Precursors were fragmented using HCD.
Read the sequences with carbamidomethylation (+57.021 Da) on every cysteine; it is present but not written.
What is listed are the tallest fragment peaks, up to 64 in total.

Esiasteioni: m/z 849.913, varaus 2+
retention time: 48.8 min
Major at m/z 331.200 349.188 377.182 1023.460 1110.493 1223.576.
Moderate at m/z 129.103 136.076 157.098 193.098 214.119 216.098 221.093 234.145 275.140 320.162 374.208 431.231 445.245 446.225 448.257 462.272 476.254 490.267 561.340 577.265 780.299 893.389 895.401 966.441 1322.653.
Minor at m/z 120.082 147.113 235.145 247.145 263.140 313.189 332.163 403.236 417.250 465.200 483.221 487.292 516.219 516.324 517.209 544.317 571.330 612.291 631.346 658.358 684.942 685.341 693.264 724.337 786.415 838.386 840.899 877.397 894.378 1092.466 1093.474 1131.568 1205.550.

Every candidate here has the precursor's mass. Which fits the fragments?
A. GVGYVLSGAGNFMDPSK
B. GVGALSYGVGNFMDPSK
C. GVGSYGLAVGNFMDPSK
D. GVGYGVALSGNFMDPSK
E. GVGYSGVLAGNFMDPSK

Option: A; peptide: GVGYVLSGAGNFMDPSK.

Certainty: almost certain, 99%
Assignments: 147.113 (y1); 234.145 (y2); 331.200 (y3); 446.225 (y4); 577.265 (y5); 724.337 (y6); 838.386 (y7); 895.401 (y8); 966.441 (y9); 1023.460 (y10); 1110.493 (y11); 1223.576 (y12); 612.291 (y12++); 1322.653 (y13); 157.098 (b2); 214.119 (b3); 377.182 (b4); 476.254 (b5); 313.189 (y3-H2O); 877.397 (y8-H2O); 1092.466 (y11-H2O); 1093.474 (y11-NH3); 1205.550 (y12-H2O); 571.330 (b6-H2O); 658.358 (b7-H2O); 786.415 (b9-H2O); 129.103 (a2); 349.188 (a4); 448.257 (a5); 840.899 (p-H2O++); 193.098 (internal GY-CO); 216.098 (internal SGA); 221.093 (internal GY); 235.145 (internal YV-CO); 263.140 (internal YV); 320.162 (internal VGY); 120.082 (immonium F); 136.076 (immonium Y)